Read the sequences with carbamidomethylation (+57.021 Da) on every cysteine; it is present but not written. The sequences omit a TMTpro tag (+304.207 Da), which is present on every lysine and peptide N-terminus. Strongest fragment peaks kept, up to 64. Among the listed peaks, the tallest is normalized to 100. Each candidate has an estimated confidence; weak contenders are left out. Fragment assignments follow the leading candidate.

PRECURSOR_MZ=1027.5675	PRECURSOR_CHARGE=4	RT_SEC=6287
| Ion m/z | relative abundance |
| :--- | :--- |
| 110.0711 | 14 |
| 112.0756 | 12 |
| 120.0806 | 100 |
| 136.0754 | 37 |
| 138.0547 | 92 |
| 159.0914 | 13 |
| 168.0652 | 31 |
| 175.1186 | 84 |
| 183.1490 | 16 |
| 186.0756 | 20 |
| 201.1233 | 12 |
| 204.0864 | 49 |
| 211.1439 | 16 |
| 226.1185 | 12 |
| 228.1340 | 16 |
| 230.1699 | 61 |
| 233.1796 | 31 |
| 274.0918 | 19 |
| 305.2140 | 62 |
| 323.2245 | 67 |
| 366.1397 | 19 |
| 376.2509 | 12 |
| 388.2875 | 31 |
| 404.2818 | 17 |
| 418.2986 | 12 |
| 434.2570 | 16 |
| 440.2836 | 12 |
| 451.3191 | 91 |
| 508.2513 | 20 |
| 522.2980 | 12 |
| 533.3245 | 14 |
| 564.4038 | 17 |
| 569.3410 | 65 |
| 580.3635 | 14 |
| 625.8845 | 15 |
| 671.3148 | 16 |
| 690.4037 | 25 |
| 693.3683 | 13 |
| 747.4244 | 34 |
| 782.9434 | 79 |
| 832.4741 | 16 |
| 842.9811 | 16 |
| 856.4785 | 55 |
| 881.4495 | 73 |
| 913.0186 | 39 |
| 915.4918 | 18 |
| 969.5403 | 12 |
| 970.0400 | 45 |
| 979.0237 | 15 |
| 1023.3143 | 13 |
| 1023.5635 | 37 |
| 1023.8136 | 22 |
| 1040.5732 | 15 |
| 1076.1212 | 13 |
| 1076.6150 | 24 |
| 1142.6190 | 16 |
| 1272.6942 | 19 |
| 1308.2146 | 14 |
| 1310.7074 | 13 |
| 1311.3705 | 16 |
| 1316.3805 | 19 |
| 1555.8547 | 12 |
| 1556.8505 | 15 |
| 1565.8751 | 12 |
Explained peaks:
120.0806 Imm-F
175.1186 y1
782.9434 b9²⁺
881.4495 y7
569.3410 b5²⁺
305.2140 cleaved tag
856.4785 b10²⁺
970.0400 b12²⁺
913.0186 b11²⁺
136.0754 Imm-Y
1023.5635 parent-NH3⁴⁺ M+1
747.4244 b8²⁺
690.4037 b7²⁺
1076.6150 b14²⁺ M+1
1023.8136 parent-NH3⁴⁺ M+2
508.2513 y4
671.3148 y5
183.1490 internal PL-CO
434.2570 b1
228.1340 internal LN
211.1439 internal PL
1556.8505 y10 M+1
625.8845 b6²⁺
979.0237 y13²⁺
533.3245 b2
1023.3143 parent-NH3⁴⁺
1076.1212 b14²⁺
440.2836 internal LNLV
1555.8547 y10
Rank 1: EVKGDLENAFLNLVQCIQNKPLYFADR [0.99]
Theoretical neutral mass: 4106.2445 Da
Error: -0.9 ppm
Bonds covered: 16 of 26
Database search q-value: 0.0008
Organism: Homo sapiens

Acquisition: Sample species: Homo sapiens. The peptides result from digestion with trypsin. Setup: Orbitrap Exploris 480, HCD.